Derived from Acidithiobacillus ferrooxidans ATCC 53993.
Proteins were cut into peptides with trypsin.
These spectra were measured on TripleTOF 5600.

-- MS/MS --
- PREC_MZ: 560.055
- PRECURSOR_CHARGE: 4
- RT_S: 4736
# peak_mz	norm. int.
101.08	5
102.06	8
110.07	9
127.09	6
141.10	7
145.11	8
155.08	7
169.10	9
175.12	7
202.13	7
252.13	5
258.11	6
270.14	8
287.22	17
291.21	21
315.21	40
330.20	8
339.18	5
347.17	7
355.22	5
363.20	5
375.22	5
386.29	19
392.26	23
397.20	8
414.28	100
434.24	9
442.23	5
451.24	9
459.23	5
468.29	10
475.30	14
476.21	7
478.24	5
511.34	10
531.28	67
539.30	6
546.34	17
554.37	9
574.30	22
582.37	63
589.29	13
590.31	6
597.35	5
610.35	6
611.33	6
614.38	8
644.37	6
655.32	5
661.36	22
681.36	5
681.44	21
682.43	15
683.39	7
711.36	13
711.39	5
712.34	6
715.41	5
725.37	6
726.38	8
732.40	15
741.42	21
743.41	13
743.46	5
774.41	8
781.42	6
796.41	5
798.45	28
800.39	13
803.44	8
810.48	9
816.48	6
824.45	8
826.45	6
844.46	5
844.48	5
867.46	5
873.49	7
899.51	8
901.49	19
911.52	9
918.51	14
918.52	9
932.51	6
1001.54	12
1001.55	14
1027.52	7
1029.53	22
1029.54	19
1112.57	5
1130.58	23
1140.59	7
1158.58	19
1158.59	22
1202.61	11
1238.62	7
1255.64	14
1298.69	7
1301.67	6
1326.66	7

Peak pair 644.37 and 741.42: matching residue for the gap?
Here the gap is 97.05, a match for proline (P) with its residue mass of 97.05.

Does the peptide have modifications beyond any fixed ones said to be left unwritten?
Yes, namely an iTRAQ 4-plex tag on the N-terminus.

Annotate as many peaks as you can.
{"y1": 175.12, "y3": 363.20, "y4": 434.24, "y5": 531.28, "y6": 644.37, "y7": 741.42, "y8": 798.45, "y9": 911.52, "b4": 614.38, "b5": 743.41, "b6": 844.46, "b7": 901.49, "b7++": 451.24, "b8": 1029.54, "b9": 1158.59, "b10": 1255.64, "b11": 1326.66, "y8-NH3": 781.42, "b2-NH3": 355.22, "b4-NH3": 597.35, "b5-NH3": 726.38, "b6-H2O": 826.45, "b9-H2O": 1140.59, "b10-NH3": 1238.62, "b11-NH3++": 655.32, "b12-H2O++": 711.39, "a7": 873.49, "a8": 1001.55, "a9": 1130.58, "a11": 1298.69, "E immonium": 102.06, "whole tag": 145.11}

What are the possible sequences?
(itraq4)-ARLEETGQEPALGPLPATSR
ID confidence: 99%
Next best: -

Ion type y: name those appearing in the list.
y1, y3, y4, y5, y6, y7, y8 and y9.

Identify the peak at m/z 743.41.
At m/z 743.41: b5, corresponding to the first 5 residues (ARLEE), charge 1+.

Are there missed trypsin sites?
Missed sites: 1, after R2.